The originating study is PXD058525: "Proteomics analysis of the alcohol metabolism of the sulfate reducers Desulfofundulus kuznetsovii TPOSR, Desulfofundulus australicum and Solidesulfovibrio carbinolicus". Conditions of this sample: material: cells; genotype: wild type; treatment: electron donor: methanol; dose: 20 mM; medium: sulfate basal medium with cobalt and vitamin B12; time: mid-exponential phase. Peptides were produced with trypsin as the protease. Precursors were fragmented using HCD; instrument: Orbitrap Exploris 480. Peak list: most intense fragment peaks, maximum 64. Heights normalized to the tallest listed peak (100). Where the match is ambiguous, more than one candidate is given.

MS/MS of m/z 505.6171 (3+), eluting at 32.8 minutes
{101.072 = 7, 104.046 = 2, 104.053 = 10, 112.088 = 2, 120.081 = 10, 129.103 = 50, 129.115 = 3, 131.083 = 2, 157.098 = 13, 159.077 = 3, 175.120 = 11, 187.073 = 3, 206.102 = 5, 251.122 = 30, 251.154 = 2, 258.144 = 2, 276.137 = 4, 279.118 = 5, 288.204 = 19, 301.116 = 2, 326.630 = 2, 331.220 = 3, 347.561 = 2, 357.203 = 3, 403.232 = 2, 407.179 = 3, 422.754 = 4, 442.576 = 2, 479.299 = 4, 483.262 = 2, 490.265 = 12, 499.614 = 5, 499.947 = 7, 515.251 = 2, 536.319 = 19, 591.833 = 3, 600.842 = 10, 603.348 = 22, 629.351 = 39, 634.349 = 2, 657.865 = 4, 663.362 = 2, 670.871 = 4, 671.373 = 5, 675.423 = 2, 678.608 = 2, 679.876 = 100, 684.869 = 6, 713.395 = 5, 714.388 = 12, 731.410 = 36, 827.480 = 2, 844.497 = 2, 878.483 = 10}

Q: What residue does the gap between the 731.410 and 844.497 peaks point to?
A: Taking the difference yields 113.087, in agreement with leucine or isoleucine (L/I), residue mass 113.084.

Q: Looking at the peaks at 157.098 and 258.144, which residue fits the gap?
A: The gap equals 101.046 and corresponds to threonine (T), which has a residue mass of 101.048.

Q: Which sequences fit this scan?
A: GVTGENLLSALERR [secure]

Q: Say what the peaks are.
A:
112.088  imm R-NH3
129.103  a2
129.115  imm R
131.083  int(TG-CO)
157.098  b2
159.077  int(TG)
175.120  y1
187.073  int(GE)
258.144  b3
301.116  int(GEN)
331.220  y2
357.203  y6-H2O^2
422.754  y7^2
479.299  y8^2
499.614  p-H2O^3
499.947  p-NH3^3
536.319  y9^2
591.833  y10-H2O^2
600.842  y10^2
629.351  y11^2
670.871  b13^2
671.373  b13^2 13C
679.876  y12^2
714.388  y6-NH3
731.410  y6
827.480  y7-NH3
844.497  y7
Apparently also in the isolation window: MFQLSDLR [z=2] - b2 279.118, y2 288.204, y3 403.232, b3 407.179, y4 490.265, y5 603.348